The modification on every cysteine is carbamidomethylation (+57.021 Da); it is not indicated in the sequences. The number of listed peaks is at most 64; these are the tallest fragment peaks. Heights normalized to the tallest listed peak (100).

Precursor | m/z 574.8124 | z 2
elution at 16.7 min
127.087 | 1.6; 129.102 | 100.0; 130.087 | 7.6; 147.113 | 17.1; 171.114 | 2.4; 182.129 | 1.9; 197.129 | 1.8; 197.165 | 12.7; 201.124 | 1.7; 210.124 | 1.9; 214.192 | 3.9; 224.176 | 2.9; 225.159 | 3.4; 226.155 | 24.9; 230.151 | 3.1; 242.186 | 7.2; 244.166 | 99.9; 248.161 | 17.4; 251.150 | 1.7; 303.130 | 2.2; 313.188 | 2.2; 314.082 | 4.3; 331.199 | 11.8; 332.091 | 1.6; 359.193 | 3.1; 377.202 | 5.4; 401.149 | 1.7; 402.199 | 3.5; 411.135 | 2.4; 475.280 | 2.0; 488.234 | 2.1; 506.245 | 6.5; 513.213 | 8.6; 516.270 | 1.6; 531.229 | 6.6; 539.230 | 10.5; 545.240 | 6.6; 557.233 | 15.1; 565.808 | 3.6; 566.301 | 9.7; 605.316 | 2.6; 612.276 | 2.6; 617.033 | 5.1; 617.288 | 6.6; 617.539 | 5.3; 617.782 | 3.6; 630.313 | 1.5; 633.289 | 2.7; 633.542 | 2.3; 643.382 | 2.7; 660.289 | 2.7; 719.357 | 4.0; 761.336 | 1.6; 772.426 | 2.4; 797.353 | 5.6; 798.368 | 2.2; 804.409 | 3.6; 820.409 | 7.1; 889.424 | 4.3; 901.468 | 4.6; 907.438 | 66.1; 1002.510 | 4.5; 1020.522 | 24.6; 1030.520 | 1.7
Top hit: KISTNVEETK
Match confidence: near certain
Formula: C48H85N13O19
Theoretical neutral mass: 1147.6085 Da
Mass error: +1.5 ppm
Share of listed intensity explained: 55%
Protein match: Apolipoprotein A-I (LOC127362115, A0A8P4GDQ8)
Species: Dicentrarchus labrax
Neutral mass: 1147.610 Da
Peptide ends: one end was not made by the enzyme
Order not shown by the fragments: none
What each peak is: 129.102 (y1-H2O); 130.087 (y1-NH3); 147.113 (y1); 214.192 (a2); 224.176 (b2-H2O); 225.159 (b2-NH3); 230.151 (y2-H2O); 242.186 (b2); 248.161 (y2); 303.130 (STN internal); 313.188 (b6-H2O++); 359.193 (y3-H2O); 377.202 (y3); 402.199 (y7-NH3++); 488.234 (y4-H2O); 506.245 (y4); 565.808 (parent-H2O++); 566.301 (parent-NH3++); 605.316 (y5); 643.382 (b6); 719.357 (y6); 772.426 (b7); 820.409 (y7); 889.424 (y8-H2O); 901.468 (b8); 907.438 (y8); 1002.510 (b9); 1020.522 (y9)

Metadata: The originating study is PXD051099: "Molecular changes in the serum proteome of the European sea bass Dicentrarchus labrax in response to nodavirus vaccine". The sample originates from Dicentrarchus labrax. Sample conditions: material: blood serum. Proteins were digested with trypsin. For these measurements the instrument was Orbitrap Exploris 480.